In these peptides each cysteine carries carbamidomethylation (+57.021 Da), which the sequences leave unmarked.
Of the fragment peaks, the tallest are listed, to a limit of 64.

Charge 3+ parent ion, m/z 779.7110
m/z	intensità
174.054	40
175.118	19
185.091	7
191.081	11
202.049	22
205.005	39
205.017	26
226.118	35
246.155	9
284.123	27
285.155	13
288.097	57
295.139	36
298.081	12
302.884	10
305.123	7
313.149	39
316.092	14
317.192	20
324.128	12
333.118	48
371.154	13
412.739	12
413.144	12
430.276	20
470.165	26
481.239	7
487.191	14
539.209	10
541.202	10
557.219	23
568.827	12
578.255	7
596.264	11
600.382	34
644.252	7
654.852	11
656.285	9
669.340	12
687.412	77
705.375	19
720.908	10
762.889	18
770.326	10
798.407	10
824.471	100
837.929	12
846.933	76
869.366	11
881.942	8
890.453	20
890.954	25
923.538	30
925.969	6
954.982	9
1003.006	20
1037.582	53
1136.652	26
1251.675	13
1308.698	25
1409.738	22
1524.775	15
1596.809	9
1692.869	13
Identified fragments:
| m/z | ion |
|---|---|
| 824.47 | y8 |
| 687.41 | y7 |
| 846.93 | y17++ |
| 1037.58 | y10 |
| 333.12 | b2 |
| 313.15 | int PGAS |
| 226.12 | int PGA |
| 600.38 | y6 |
| 923.54 | y9 |
| 284.12 | int PAD |
| 1136.65 | y11 |
| 470.17 | b4-NH3 |
| 890.95 | y18++ isotope |
| 1308.70 | y13 |
| 557.22 | int PADTGD |
| 1409.74 | y14 |
| 890.45 | y18++ |
| 317.19 | y3 |
| 1003.01 | y21++ |
| 430.28 | y4 |
| 175.12 | y1 |
| 705.38 | y14++ |
| 762.89 | y15++ |
| 1524.78 | y15 |
| 316.09 | b2-NH3 |
| 487.19 | b4 |
| 1692.87 | y17 |
| 371.15 | int SPAD |
| 1251.68 | y12 |
| 413.14 | b3-NH3 |
| 568.83 | y11++ |
| 837.93 | y17-H2O++ |
| 412.74 | y8++ |
| 191.08 | a1 |
| 869.37 | b17++ |
| 654.85 | y13++ |
| 798.41 | y16++ |
| 541.20 | b5-NH3 |
| 246.16 | y2 |
| 881.94 | y18-NH3++ |
| 481.24 | int PGASPA |
| 305.12 | a2 |
| 185.09 | int SP |
| 925.97 | y19++ |
Putative peptide: W[Dioxidation]NPGASPADTGDVNVHSGIIAAR (0.90)
PTMs: dioxidation on W1
Formula: C99H153N31O35
Calculated mass: 2336.1145 Da
Precursor error: -1.4 ppm
Bond coverage: 19 of 22
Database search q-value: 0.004
Source protein: Glycogen debranching enzyme (Agl, F8VPN4)
Order taken from the database: W1-N2, P3-G4, G18-I19

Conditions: Sampled organism(s): Mus musculus. The proteins underwent trypsin digestion. Mass spectrometer Q Exactive, fragmentation HCD.